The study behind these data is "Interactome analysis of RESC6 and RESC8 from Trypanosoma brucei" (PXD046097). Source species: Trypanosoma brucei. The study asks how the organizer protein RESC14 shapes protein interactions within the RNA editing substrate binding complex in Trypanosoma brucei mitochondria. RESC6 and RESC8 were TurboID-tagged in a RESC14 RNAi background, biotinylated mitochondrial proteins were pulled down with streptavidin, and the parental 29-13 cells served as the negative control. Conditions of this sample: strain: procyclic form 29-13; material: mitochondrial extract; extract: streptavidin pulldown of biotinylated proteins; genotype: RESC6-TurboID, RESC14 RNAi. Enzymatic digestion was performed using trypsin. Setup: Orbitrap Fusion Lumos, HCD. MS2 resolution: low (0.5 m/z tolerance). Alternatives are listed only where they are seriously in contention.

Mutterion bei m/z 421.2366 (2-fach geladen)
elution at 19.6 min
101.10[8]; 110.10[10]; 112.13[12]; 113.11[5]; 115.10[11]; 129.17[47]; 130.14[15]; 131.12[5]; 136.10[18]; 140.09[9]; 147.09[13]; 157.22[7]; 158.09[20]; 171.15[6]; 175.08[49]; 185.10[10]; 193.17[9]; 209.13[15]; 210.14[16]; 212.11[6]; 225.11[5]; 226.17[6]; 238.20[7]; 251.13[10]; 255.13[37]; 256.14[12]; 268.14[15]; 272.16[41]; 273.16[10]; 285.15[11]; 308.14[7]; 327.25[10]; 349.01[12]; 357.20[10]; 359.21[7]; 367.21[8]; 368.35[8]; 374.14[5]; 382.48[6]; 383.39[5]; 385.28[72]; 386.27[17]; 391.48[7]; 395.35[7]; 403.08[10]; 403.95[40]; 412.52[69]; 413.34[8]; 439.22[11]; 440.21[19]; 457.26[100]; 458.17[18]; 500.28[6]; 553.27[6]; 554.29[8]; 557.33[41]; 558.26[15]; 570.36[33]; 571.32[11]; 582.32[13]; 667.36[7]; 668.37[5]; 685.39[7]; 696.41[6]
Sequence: QRGDIPR
Confidence: almost certain
Monoisotopic mass: 840.4566 Da
Error: +2.4 ppm
Backbone bonds with an ion: 6 of 6
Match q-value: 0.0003
Protein: Ubiquitin-like domain-containing protein (Tb09.160.0370, Q38G04)
Location: 373-379
Organism: Trypanosoma brucei
Order not shown by the fragments: none
Identified fragments: {"101.10": "a_1", "157.22": "y_1-H2O", "158.09": "y_1-NH3", "175.08": "y_1", "255.13": "y_2-NH3", "268.14": "b_2-NH3", "272.16": "y_2", "285.15": "b_2", "357.20": "y_6++", "367.21": "y_3-H2O", "385.28": "y_3", "386.27": "y_3 iso1", "412.52": "prec-H2O++", "439.22": "b_4-H2O", "440.21": "b_4-NH3", "457.26": "b_4", "458.17": "b_4 iso1", "500.28": "y_4", "553.27": "b_5-NH3", "557.33": "y_5", "558.26": "y_5 iso1", "570.36": "b_5", "571.32": "b_5 iso1", "667.36": "b_6", "696.41": "y_6-NH3"}